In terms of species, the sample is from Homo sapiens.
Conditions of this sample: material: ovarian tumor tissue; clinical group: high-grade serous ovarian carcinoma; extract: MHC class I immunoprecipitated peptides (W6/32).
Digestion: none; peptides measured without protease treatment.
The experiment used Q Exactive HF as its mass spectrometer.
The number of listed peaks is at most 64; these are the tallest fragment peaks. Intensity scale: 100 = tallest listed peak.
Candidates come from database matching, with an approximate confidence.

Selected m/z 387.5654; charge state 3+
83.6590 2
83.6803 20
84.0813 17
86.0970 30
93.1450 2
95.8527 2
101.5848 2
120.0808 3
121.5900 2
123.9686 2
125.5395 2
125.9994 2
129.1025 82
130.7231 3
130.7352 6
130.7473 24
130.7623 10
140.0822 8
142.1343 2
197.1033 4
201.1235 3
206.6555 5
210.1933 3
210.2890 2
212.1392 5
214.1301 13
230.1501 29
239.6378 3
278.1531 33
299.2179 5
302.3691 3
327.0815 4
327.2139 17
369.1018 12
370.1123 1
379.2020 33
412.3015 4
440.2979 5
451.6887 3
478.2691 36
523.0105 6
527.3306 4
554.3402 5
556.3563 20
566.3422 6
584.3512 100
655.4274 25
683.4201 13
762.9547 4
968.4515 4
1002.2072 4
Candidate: GRILSGVVTKM [high, 99%]
Chemical formula: C50H93N15O14S; Backbone bonds with an ion: 8 of 10; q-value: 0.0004; Organism: Homo sapiens; Precursor neutral mass: 1159.674 Da
Labelled peaks: 584.3512 b6+, 478.2691 y4+, 278.1531 y2+, 379.2020 y3+, 86.0970 immonium L/I, 230.1501 int. TK, 655.4274 a7+, 556.3563 a6+, 327.2139 b3+, 84.0813 immonium K-NH3, 214.1301 b2+, 683.4201 b7+, 566.3422 b6-H2O+, 212.1392 b4-NH3++, 299.2179 a3+, 440.2979 b4+, 197.1033 b2-NH3+, 412.3015 a4+, 527.3306 b5+, 201.1235 int. LS, 239.6378 y4++